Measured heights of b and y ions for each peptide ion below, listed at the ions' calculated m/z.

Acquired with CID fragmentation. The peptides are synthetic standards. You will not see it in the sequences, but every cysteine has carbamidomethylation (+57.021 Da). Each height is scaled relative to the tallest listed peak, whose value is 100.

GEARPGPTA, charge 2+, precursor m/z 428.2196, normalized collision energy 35
383.696:100 [b8(2+)],
414.210:59 [b4],
442.230:53 [y5],
669.368:35 [y7],
187.071:14 [b2],
333.172:9 [b7(2+)],
598.331:8 [y6],
568.284:5 [b6],
335.188:5 [y7(2+)],
288.155:5 [y3],
258.108:3 [b3],
766.384:3 [b8],
511.262:1 [b5],
399.709:1 [y8(2+)],
345.177:1 [y4],
191.103:1 [y2],
665.337:1 [b7],
256.135:1 [b5(2+)],
299.669:1 [y6(2+)],
284.646:1 [b6(2+)]

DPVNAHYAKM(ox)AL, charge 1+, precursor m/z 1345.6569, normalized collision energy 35
1230.630:100 [y11],
797.358:86 [b7],
868.395:77 [b8],
1214.562:47 [b11],
996.490:39 [b9],
634.294:39 [b6],
1034.509:25 [y9],
712.370:22 [y6],
849.429:22 [y7],
1133.577:18 [y10],
920.466:10 [y8],
497.235:8 [b5],
549.307:4 [y5],
1143.525:4 [b10],
426.198:2 [b4],
478.269:1 [y4]

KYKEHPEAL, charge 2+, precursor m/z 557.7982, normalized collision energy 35
549.303:100 [b4],
492.251:74 [b8(2+)],
686.362:62 [b5],
429.234:55 [y4],
456.732:45 [b7(2+)],
986.494:26 [y8],
823.431:9 [y7],
420.261:8 [b3],
292.166:7 [b2],
493.751:6 [y8(2+)],
566.293:5 [y5],
912.457:4 [b7],
695.336:4 [y6],
203.139:4 [y2],
275.155:3 [b4(2+)],
332.182:1 [y3],
983.495:1 [b8],
412.219:1 [y7(2+)],
783.415:1 [b6]

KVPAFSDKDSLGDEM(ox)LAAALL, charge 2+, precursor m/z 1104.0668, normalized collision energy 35
1038.520:100 [b20(2+)],
981.977:62 [b19(2+)],
946.459:25 [b18(2+)],
990.485:22 [y19(2+)],
910.940:18 [b17(2+)],
1360.674:15 [b13],
988.510:12 [b9],
1188.626:10 [b11],
745.362:9 [b14(2+)],
745.388:9 [b7],
1664.805:7 [y16],
875.422:6 [b16(2+)],
1462.746:6 [y14],
832.906:6 [y16(2+)],
1075.542:5 [b10],
873.483:4 [b8],
1489.717:4 [b14],
1219.624:4 [y12],
847.459:4 [y8],
962.486:3 [y9],
1245.647:3 [b12],
543.329:3 [b5],
818.880:3 [b15(2+)],
941.959:3 [y18(2+)],
1636.752:3 [b15],
718.417:3 [y7],
1019.508:2 [y10],
1749.836:2 [b16],
1577.773:2 [y15],
1334.651:2 [y13],
1979.963:1 [y19],
630.361:1 [b6],
1132.592:1 [y11],
1820.874:1 [b17],
789.390:1 [y15(2+)],
1811.873:1 [y17],
571.381:1 [y6],
396.261:1 [b4],
316.223:1 [y3],
458.297:1 [y5],
1891.911:1 [b18],
387.260:1 [y4],
1962.948:1 [b19],
623.327:1 [b12(2+)],
538.275:1 [b10(2+)],
1882.910:1 [y18],
325.223:1 [b3]

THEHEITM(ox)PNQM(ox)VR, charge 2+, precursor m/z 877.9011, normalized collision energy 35
760.377:100 [y6],
995.425:68 [b8],
1008.460:64 [y8],
747.342:60 [b6],
1121.544:37 [y9],
848.390:32 [b7],
1387.646:29 [y11],
634.258:29 [b5],
907.412:29 [y7],
758.848:27 [y12(2+)],
694.326:24 [y11(2+)],
1250.587:23 [y10],
368.156:20 [b3],
505.215:13 [b4],
1516.688:13 [y12],
741.311:8 [b12(2+)],
1580.683:8 [b13],
827.377:7 [y13(2+)],
1334.579:6 [b11],
561.276:5 [y9(2+)],
549.281:3 [y4],
1206.521:3 [b10],
421.223:2 [y3],
790.845:2 [b13(2+)],
625.797:2 [y10(2+)],
1092.478:2 [b9],
1481.615:1 [b12],
667.793:1 [b11(2+)],
663.324:1 [y5],
498.216:1 [b8(2+)]

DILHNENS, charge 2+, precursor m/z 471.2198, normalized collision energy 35
463.178:100 [y4],
418.698:28 [b7(2+)],
713.321:8 [y6],
836.390:8 [b7],
722.347:6 [b6],
229.118:5 [b2],
593.304:3 [b5],
413.706:3 [y7(2+)],
600.237:2 [y5],
361.677:2 [b6(2+)],
220.093:2 [y2],
357.164:1 [y6(2+)],
342.202:1 [b3],
479.261:1 [b4],
297.156:1 [b5(2+)],
349.135:1 [y3],
240.134:1 [b4(2+)],
826.405:1 [y7]

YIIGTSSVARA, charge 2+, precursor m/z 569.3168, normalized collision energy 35
861.479:100 [y9],
748.395:58 [y8],
277.155:51 [b2],
431.243:31 [y9(2+)],
524.793:29 [b10(2+)],
590.326:23 [y6],
390.239:15 [b3],
691.373:13 [y7],
503.294:13 [y5],
317.193:11 [y3],
548.308:9 [b5],
416.262:7 [y4],
447.260:6 [b4],
246.156:5 [y2],
821.440:4 [b8],
635.340:3 [b6],
892.477:2 [b9],
722.372:2 [b7],
487.785:2 [y10(2+)],
346.190:1 [y7(2+)],
974.563:1 [y10]

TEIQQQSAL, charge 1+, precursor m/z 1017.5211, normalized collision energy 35
886.427:100 [b8],
815.389:32 [b7],
728.357:28 [b6],
600.299:17 [b5],
787.431:12 [y7],
674.347:9 [y6],
546.288:7 [y5],
472.240:4 [b4],
344.182:3 [b3],
418.230:2 [y4],
916.473:1 [y8]

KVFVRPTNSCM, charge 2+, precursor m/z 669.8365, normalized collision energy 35
1111.502:100 [y9],
1210.571:47 [y10],
630.409:45 [b5],
709.264:37 [y6],
865.365:37 [y7],
595.311:36 [b10(2+)],
964.434:26 [y8],
942.552:12 [b8],
1029.584:11 [b9],
474.307:9 [b4],
310.089:8 [y2],
605.789:7 [y10(2+)],
228.171:5 [b2],
828.509:5 [b7],
515.296:4 [b9(2+)],
556.255:4 [y9(2+)],
397.121:3 [y3],
612.212:3 [y5],
375.239:3 [b3],
471.780:3 [b8(2+)],
511.164:2 [y4],
727.461:1 [b6],
482.721:1 [y8(2+)],
414.758:1 [b7(2+)],
1189.615:1 [b10],
364.234:1 [b6(2+)],
433.186:1 [y7(2+)]

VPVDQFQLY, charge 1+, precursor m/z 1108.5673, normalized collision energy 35
927.493:100 [b8],
814.409:47 [b7],
686.351:28 [b6],
539.282:15 [b5],
1009.499:11 [y8],
698.351:10 [y5],
570.292:6 [y4],
813.378:4 [y6],
411.224:4 [b4],
423.224:2 [y3],
912.446:1 [y7]

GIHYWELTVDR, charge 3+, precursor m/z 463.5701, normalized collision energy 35
450.224:100 [b7(2+)],
490.262:91 [y4],
500.748:60 [b8(2+)],
389.214:56 [y3],
786.357:31 [b6],
603.346:27 [y5],
290.146:22 [y2],
302.177:22 [y5(2+)],
393.682:21 [b6(2+)],
245.635:19 [y4(2+)],
541.269:15 [y8(2+)],
899.441:13 [b7],
329.161:8 [b5(2+)],
550.282:7 [b9(2+)],
657.314:6 [b5],
175.119:4 [y1],
308.172:3 [b3],
195.111:2 [y3(2+)],
732.389:2 [y6],
607.796:2 [b10(2+)],
1000.489:1 [b8],
609.799:1 [y9(2+)],
471.235:1 [b4],
171.113:1 [b2],
666.341:1 [y10(2+)],
236.121:1 [b4(2+)],
154.589:1 [b3(2+)]

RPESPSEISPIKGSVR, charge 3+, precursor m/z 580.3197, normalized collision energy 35
783.363:100 [b7],
756.473:97 [y7],
378.740:64 [y7(2+)],
418.241:53 [y4],
546.336:49 [y5],
478.798:39 [y9(2+)],
843.505:37 [y8],
983.479:34 [b9],
422.256:27 [y8(2+)],
896.447:25 [b8],
791.925:19 [y15(2+)],
492.243:19 [b9(2+)],
659.420:17 [y6],
383.204:16 [b3],
678.878:15 [y13(2+)],
470.236:15 [b4],
448.727:11 [b8(2+)],
392.185:8 [b7(2+)],
743.399:8 [y14(2+)],
1193.616:8 [b11],
654.321:7 [b6],
254.161:7 [b2],
540.770:5 [b10(2+)],
782.920:5 [b15(2+)],
956.589:4 [y9],
273.672:4 [y5(2+)],
274.187:4 [y2],
175.119:3 [y1],
361.219:3 [y3],
330.214:2 [y6(2+)],
543.319:2 [y10(2+)],
733.386:2 [b14(2+)],
635.362:2 [y12(2+)],
661.359:2 [b12(2+)],
689.870:2 [b13(2+)],
284.148:1 [b5(2+)],
327.664:1 [b6(2+)],
235.622:1 [b4(2+)],
1269.716:1 [y12],
1085.631:1 [y10],
567.289:1 [b5],
1172.663:1 [y11],
1080.532:1 [b10],
1356.748:1 [y13],
1321.711:1 [b12],
1485.791:1 [y14]